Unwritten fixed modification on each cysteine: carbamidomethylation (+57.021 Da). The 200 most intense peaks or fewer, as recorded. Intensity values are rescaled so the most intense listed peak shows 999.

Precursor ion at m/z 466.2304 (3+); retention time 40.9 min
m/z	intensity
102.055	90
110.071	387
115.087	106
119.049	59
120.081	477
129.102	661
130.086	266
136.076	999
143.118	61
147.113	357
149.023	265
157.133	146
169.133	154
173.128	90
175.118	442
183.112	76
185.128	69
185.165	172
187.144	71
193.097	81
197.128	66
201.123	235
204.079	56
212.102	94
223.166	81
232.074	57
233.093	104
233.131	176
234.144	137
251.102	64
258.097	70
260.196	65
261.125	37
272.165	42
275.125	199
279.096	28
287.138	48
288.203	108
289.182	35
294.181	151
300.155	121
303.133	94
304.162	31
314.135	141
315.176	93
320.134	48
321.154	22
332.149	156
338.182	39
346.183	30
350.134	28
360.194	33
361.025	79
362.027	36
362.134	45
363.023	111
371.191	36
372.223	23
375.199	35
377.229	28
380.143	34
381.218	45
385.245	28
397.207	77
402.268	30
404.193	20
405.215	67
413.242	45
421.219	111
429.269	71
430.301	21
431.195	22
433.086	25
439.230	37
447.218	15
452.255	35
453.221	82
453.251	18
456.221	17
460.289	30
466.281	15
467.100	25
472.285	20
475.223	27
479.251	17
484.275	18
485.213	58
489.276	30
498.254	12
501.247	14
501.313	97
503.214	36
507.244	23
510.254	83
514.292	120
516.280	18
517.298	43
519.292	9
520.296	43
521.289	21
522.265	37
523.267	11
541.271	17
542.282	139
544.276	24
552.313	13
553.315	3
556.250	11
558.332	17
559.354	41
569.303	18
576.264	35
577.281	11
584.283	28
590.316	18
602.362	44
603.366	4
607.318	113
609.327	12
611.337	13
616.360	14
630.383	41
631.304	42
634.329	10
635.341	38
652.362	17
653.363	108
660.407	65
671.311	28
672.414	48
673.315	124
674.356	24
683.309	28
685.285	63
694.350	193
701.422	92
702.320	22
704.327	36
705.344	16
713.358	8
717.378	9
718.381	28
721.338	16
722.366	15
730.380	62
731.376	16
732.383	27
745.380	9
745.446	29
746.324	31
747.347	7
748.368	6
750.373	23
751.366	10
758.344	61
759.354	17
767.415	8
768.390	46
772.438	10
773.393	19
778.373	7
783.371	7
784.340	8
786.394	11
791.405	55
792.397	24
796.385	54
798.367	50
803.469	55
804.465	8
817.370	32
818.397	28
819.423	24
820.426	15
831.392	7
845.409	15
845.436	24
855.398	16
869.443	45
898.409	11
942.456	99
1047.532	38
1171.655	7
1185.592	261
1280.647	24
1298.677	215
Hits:
1. HHGPLPSSVYM(+15.99)R, 99%
Modified residues: oxidation on M11 | Calculated mass: 1395.6718 Da | Matched intensity: 25% | Bonds covered: 8 of 11 | Measured neutral mass: 1395.669 Da | Residues whose order the peaks leave open: P4-L5, Y10-M11
Peak annotations: 110.071 is Imm-H, 136.076 is Imm-Y, 175.118 is y1, 275.125 is b2, 314.135 is b3-18, 332.149 is b3, 371.191 is int. PSSV, 421.219 is y3-64, 485.213 is y3, 542.282 is b5, 584.283 is y4, 607.318 is y5-64, 671.311 is y5, 694.350 is y6-64, 758.344 is y6, 759.354 is y6 iso1, 791.405 is y7-64, 855.398 is y7, 1047.532 is y9-18

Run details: The sample under study is from Schistosoma mansoni. Conditions of this sample: material: male head; time: adult, 45 days after mouse infection; sex: male. Proteolysis was carried out with trypsin.